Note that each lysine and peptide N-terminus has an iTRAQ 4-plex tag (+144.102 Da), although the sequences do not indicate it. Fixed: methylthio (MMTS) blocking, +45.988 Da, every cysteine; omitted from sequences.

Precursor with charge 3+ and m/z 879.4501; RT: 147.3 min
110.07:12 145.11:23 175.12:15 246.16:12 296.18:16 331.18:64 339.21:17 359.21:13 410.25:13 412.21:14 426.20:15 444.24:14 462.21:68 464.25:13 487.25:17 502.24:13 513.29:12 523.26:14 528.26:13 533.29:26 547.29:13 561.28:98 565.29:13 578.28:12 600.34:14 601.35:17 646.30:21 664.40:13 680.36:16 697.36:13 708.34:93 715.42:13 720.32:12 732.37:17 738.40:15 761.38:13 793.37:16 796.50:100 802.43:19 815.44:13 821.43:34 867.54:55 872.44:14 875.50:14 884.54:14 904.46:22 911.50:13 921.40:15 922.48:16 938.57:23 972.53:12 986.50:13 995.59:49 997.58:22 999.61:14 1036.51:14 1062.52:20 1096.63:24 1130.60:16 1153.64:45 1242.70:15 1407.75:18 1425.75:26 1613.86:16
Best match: ADMVFITTGMGGGTGTGAAPVVAAIAR 0.99
Modifications: only the fixed ones
Precursor error: -11.3 ppm
Share of listed intensity explained: 58%
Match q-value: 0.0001
Protein's organism: Acidithiobacillus ferrooxidans
Observed mass: 2635.328 Da
Peak identities: {"cleaved tag": 145.11, "y1": 175.12, "y2": 246.16, "b2": 331.18, "b3": 462.21, "a4": 533.29, "b4": 561.28, "b5": 708.34, "y8": 796.50, "b6": 821.43, "y9": 867.54, "b7-H2O": 904.46, "b7": 922.48, "y10": 938.57, "y11": 995.59, "b9-H2O": 1062.52, "y12": 1096.63, "y13": 1153.64, "y17-H2O": 1407.75, "y17": 1425.75, "y19": 1613.86}

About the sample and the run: Sample: Acidithiobacillus ferrooxidans ATCC 53993. Sample details: strain: ATCC 53993; material: cells; itraq mix: control (114), adapted to 100 mM CdSO4 (115), 60 min shock in 75 mM CdSO4 (116). The proteins underwent trypsin digestion. Tandem mass spectra were obtained on TripleTOF 5600.